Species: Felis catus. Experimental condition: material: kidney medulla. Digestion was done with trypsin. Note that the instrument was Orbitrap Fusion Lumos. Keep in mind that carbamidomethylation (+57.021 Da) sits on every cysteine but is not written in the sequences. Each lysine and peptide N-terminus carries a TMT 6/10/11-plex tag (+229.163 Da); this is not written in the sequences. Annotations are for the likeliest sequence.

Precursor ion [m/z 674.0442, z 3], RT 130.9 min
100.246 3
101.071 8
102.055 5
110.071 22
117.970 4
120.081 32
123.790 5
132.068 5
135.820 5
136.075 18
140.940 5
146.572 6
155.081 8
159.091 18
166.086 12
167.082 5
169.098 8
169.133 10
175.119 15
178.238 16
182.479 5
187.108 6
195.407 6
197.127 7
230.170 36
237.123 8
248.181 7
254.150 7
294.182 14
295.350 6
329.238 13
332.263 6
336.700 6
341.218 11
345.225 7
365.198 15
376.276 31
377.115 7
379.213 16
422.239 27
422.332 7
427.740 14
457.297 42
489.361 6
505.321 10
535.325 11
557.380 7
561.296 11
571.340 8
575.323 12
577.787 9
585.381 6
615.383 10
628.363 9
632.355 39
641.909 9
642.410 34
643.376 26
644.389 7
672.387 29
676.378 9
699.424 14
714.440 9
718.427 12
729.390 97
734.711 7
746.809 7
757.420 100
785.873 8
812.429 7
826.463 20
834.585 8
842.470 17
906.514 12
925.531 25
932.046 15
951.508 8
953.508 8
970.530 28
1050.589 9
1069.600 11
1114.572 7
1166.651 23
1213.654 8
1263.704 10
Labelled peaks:
ion	m/z
y1	175.119
y3	345.225
y5	561.296
y7	729.390
y7^2	365.198
y8	842.470
y9	970.530
y10	1069.600
y11	1166.651
y12	1263.704
y12^2	632.355
b1	329.238
b2	457.297
b3	643.376
b4	757.420
b7	1050.589
y9-NH3	953.508
a3	615.383
int(PA)	169.098
int(PV-CO)	169.133
int(PV)	197.127
int(PPV)	294.182
int(VQL)	341.218
int(PPVQ)	422.239
int(PPVQL)	535.325
imm Q	101.071
imm E	102.055
imm W	159.091
tag ion	230.170
Best match: VQWNPPVQLPASEGLR
How sure: 0.99
Could also be: none
Mods: only the fixed ones | Chemical formula: C89[13C]4H147N24[15N]O25 | Mass error: +0.2 ppm | Intensity explained: 51% | Bond coverage: 12 of 15 | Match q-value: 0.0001 | Protein match: Microtubule associated protein 1S (MAP1S, A0ABI8ASN9) | Protein positions: 192-207 | Protein's organism: Felis catus | Measured neutral mass: 2019.111 Da